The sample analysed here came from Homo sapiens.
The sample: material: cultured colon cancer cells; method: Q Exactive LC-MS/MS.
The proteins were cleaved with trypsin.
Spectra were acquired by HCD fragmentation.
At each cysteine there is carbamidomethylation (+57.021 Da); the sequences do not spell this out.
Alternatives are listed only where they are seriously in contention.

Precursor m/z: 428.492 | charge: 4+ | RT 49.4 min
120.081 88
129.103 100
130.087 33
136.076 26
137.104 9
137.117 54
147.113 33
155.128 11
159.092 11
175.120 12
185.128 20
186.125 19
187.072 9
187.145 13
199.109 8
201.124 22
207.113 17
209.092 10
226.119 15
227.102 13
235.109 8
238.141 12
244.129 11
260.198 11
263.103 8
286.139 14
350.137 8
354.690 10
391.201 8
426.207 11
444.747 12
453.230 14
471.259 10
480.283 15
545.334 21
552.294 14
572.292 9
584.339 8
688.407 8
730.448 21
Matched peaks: 147.113 = y1; 260.198 = y2; 545.334 = y5; 730.448 = y7; 244.129 = b2; 129.103 = y1-H2O; 130.087 = y1-NH3; 226.119 = b2-H2O; 227.102 = b2-NH3; 286.139 = internal DLG; 350.137 = internal SFD; 391.201 = internal DKF; 120.081 = Imm-F
Match: KDKFSFDLGKGEVIK - good, 90%
PTMs: none; Molecular formula: C79H127N19O23; Calculated monoisotopic mass: 1709.9352 Da; Explained intensity: 50%; Cleavages seen: 5 of 14; Source protein: Peptidyl-prolyl cis-trans isomerase FKBP4 (FKBP4, Q02790); Protein's organism: Homo sapiens; Residues the ladder does not order: K1-D2, K3-L8, G9-K10, G11-V13